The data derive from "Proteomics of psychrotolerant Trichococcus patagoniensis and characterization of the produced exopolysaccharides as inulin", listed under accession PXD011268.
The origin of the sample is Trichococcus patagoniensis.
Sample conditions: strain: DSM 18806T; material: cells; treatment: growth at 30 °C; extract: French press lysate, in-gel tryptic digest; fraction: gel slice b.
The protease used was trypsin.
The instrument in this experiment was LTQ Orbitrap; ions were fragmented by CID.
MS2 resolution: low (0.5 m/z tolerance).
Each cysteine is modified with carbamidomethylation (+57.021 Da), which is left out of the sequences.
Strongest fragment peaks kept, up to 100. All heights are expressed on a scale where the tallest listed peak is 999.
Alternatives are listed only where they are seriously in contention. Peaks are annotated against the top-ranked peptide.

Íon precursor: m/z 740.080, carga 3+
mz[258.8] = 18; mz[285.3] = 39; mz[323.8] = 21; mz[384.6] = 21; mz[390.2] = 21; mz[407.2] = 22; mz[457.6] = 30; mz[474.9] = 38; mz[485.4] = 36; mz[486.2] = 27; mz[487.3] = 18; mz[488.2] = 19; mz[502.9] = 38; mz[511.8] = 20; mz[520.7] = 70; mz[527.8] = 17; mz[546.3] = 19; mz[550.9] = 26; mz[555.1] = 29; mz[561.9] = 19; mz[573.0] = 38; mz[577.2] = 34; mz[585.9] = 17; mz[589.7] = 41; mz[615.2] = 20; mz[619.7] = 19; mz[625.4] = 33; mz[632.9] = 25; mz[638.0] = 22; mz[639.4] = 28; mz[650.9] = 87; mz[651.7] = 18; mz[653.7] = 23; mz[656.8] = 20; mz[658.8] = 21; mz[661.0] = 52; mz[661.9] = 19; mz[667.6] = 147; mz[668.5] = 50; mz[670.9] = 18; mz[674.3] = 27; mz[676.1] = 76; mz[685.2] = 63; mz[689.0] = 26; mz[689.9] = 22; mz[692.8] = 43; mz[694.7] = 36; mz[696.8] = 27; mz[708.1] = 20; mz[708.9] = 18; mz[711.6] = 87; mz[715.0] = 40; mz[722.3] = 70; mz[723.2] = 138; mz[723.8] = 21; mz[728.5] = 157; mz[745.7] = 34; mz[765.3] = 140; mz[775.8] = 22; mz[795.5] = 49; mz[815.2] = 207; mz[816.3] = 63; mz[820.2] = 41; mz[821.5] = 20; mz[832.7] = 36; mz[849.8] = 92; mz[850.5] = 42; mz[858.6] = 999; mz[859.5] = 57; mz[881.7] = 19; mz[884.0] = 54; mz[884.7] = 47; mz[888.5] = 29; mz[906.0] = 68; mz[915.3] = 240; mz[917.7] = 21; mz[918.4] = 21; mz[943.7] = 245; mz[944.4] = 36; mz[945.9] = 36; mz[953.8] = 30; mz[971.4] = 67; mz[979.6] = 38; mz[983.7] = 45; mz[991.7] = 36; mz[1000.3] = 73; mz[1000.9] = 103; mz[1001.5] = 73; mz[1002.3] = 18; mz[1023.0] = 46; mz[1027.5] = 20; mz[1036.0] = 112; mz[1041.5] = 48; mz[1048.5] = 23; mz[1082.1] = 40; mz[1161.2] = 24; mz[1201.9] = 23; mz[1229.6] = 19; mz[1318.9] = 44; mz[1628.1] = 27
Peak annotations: 858.6 [y15++], 943.7 [y17++], 915.3 [y16++], 815.2 [y14++], 667.6 [y18+++ or b12++], 765.3 [y13++], 1036.0 [y19++], 1000.9 [y18++], 849.8 [y15-H2O++ or y15-NH3++], 650.9 [y11++], 884.7 [y8], 918.4 [b9], 390.2 [b4]
Leading candidate: FANGLSVNDFLRPNSVLNLK - strong
Mods: none
Bond coverage: 9 of 19
Protein's organism: Trichococcus patagoniensis